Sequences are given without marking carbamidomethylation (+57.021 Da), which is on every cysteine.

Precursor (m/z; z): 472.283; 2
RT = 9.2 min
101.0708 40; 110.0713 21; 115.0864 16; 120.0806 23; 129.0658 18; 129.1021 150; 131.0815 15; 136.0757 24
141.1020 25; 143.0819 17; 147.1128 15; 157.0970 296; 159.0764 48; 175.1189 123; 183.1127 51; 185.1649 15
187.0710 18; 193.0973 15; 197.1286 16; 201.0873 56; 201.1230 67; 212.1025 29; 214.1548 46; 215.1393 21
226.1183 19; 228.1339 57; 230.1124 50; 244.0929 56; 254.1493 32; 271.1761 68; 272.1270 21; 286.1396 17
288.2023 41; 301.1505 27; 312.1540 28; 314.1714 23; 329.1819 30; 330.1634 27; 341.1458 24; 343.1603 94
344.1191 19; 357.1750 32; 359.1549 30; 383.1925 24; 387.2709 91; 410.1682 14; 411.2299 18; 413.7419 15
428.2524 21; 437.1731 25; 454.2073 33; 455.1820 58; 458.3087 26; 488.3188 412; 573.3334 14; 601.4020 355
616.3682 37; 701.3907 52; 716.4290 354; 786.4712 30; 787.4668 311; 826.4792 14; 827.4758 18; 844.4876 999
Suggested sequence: VGADITVLR 99%
Modified residues: none
Calculated monoisotopic mass: 942.5498 Da
Intensity explained: 80%
Bond coverage: 8 of 8
Order taken from the database: none
Ion assignments: {"internal GA-CO": 101.07, "internal GA": 129.07, "a2": 129.10, "b2": 157.10, "internal AD-CO": 159.08, "y1": 175.12, "internal TV-H2O": 183.11, "internal AD": 187.07, "internal IT-H2O": 197.13, "internal TV": 201.12, "internal IT": 215.14, "b3": 228.13, "internal GAD": 244.09, "y2-NH3": 271.18, "y2": 288.20, "internal DIT-H2O": 312.15, "internal DIT": 330.16, "b4": 343.16, "internal GADI": 357.18, "y3": 387.27, "y8-H2O^2": 413.74, "y4": 488.32, "y5": 601.40, "y6": 716.43, "y7": 787.47, "y8-H2O": 826.48, "y8": 844.49}

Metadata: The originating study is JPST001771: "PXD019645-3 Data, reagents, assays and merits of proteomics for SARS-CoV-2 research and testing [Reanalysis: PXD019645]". The sample: material: cells. The enzyme used for digestion was trypsin. The instrument used was Orbitrap Fusion Lumos.